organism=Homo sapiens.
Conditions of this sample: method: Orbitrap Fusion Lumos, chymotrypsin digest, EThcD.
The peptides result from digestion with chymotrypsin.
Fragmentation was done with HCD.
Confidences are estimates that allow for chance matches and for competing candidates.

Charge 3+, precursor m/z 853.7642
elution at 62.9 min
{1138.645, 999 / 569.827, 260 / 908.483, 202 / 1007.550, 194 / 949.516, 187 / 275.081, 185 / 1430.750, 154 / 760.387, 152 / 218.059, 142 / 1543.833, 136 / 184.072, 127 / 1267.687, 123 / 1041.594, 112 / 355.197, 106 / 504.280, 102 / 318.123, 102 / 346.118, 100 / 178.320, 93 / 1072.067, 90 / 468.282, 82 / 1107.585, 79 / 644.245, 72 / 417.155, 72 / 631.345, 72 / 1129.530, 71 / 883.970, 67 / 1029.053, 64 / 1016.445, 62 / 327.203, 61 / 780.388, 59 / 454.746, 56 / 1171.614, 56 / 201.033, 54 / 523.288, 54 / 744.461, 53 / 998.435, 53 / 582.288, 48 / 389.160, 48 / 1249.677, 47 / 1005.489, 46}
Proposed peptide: GC[+57.0215]GAASGTPSGILYEPPAEKEQKVL
ID confidence: very likely
Modified residues: carbamidomethylation on C2
Chemical formula: C111H179N29O38S
Error: +0.8 ppm
Share of listed intensity explained: 73%
Bonds covered: 11 of 24
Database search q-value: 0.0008
Source protein: CD5 antigen-like (CD5L, O43866)
Precursor neutral mass: 2558.271 Da
What each peak is:
- b2, 218.059
- b3, 275.081
- a4, 318.123
- b4, 346.118
- internal PSGI, 355.197
- a5, 389.160
- b5, 417.155
- internal PSGIL, 468.282
- internal PPAEK, 523.288
- y10^2, 569.827
- internal PSGILY, 631.345
- b8-18, 644.245
- y6, 744.461
- y17^2, 949.516
- b12-18, 998.435
- b12, 1016.445
- y9, 1041.594
- y20^2, 1072.067
- y21^2, 1107.585
- b13, 1129.530
- y10, 1138.645
- y23^2, 1171.614
- y11-18, 1249.677
- y11, 1267.687
- y12, 1430.750
- y13, 1543.833